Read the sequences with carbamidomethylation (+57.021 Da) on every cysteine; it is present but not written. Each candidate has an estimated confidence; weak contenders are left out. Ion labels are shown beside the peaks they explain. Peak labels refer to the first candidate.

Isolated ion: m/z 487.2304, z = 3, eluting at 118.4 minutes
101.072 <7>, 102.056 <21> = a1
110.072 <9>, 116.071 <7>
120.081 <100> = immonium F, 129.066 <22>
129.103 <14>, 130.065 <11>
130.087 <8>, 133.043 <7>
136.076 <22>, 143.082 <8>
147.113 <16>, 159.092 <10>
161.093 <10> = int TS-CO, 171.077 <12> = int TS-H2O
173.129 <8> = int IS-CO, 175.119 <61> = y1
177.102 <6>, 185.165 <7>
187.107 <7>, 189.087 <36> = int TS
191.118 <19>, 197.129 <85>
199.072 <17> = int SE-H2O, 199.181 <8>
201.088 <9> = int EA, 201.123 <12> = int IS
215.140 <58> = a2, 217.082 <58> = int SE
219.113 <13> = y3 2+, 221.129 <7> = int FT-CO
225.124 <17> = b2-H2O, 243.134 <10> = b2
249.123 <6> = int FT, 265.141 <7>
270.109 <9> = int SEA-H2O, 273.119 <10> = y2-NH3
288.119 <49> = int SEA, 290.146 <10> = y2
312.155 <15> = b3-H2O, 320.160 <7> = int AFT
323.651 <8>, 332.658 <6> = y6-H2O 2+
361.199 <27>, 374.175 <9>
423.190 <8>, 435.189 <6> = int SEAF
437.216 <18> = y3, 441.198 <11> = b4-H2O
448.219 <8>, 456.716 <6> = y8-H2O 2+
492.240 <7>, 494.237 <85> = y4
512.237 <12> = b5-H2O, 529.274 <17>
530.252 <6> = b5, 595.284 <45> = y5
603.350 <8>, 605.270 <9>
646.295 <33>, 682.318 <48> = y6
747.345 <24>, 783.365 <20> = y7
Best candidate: EISEAFTSTGFDR
Probability: 99%
Mods: none
Elemental formula: C63H94N16O24
Calculated monoisotopic mass: 1458.6627 Da
Precursor mass error: +4.6 ppm
Share of listed intensity explained: 65%
Source protein: Bcl-2-like protein 13 (BCL2L13, Q9BXK5)
Residues: 73-85
Protein's organism: Homo sapiens
Measured neutral mass: 1458.669 Da

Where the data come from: Sample: Homo sapiens. Sample conditions: material: colorectal tissue, microdissected cells (FFPE); clinical group: adenoma. The protein sample was treated with trypsin for digestion. Ions fragmented via HCD.